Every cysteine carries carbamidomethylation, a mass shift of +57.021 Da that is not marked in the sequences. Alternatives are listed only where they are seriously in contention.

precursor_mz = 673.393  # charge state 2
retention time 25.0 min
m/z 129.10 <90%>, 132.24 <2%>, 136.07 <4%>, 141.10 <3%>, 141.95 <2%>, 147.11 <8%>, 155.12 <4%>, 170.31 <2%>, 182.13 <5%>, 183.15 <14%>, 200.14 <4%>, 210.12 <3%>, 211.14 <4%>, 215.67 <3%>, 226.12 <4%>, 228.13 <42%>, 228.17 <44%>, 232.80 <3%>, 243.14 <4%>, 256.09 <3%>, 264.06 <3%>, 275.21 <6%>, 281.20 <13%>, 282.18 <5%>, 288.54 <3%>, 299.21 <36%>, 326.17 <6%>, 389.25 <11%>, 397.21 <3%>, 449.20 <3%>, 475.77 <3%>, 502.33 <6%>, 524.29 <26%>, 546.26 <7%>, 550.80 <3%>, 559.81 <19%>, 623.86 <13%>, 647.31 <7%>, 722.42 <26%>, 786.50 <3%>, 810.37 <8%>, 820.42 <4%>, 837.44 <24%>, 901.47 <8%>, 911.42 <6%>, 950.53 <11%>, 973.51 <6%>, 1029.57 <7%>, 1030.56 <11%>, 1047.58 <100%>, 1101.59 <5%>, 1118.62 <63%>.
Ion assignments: {"y9": 1047.58, "y1-H2O": 129.10, "y10": 1118.62, "b2": 228.17, "int. IN": 228.13, "b3": 299.21, "y9++": 524.29, "y6": 722.42, "y7": 837.44, "y10++": 559.81, "y11++": 623.86, "b3-H2O": 281.20, "y8": 950.53, "y3": 389.25, "y9-NH3": 1030.56, "y1": 147.11, "int. PIN[Deamidated]GY": 546.26, "y4": 502.33, "y2": 275.21, "int. PIN[Deamidated]": 326.17, "b3-NH3": 282.18, "y10-NH3": 1101.59, "b2-NH3": 211.14, "immonium Y": 136.07, "int. KA": 200.14, "y7-NH3": 820.42, "int. NK": 243.14, "int. IN[Deamidated]GY": 449.20, "y8++": 475.77, "int. APIN[Deamidated]": 397.21}
Proposed peptide: VKAPIN[Deamidated]GYINKK [almost certain, 99%]
Calculated monoisotopic mass: 1344.7765 Da; Share of listed intensity explained: 85%; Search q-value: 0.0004; Species: Flavobacterium johnsoniae; Residues the ladder does not order: G7-Y8

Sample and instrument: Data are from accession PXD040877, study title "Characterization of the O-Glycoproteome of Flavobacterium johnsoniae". In terms of species, the sample is from Flavobacterium johnsoniae UW101. The sample: strain: UW101; extract: SDS-PAGE gel bands, trypsin digest. The digesting enzyme was trypsin. Data were collected on Orbitrap Fusion Lumos.